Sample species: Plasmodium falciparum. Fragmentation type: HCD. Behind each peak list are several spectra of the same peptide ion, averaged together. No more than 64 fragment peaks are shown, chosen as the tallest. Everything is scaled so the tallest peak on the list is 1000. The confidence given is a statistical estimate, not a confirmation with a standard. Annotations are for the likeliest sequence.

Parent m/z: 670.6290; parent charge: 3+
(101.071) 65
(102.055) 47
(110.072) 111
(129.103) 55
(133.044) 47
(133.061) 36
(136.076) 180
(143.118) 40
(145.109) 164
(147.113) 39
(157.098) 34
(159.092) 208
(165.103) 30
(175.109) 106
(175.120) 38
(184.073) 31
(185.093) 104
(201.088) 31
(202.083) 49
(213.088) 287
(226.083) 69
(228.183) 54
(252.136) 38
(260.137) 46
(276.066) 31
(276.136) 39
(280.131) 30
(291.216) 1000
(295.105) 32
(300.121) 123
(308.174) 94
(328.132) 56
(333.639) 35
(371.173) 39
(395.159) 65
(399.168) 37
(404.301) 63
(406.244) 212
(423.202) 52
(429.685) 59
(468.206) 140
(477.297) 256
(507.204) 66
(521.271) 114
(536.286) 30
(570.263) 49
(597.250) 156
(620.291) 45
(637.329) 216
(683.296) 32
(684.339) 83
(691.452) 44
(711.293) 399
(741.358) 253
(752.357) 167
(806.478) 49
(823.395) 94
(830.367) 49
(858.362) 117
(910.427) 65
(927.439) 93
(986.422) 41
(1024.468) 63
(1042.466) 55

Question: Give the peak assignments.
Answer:
ion	m/z
y1 +K[iTRAQ4plex]	291.216
y2 +W	477.297
y3 +C[Carbamidomethyl]	637.329
y4 +D	752.357
y5 +A	823.395
y6 +S	910.427
y7 +N	1024.468
b1 +[iTRAQ4plex]-Y	308.174
b2 +C[Carbamidomethyl]	468.206
b3 +E	597.250
b4 +N	711.293
b5 +F	858.362
b6 +Q	986.422
a4	683.296
a5	830.367
internal NS-H2O	184.073
internal NS	202.083
internal DC[Carbamidomethyl]	276.066
internal FQ	276.136
Q immonium	101.071
E immonium	102.055
C(cam) immonium	133.044
Y immonium	136.076
W immonium	159.092
cleaved tag	145.109

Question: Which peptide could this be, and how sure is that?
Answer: [iTRAQ4plex]-YC[Carbamidomethyl]ENFQNSADC[Carbamidomethyl]WK[iTRAQ4plex]
Estimated confidence: 0.99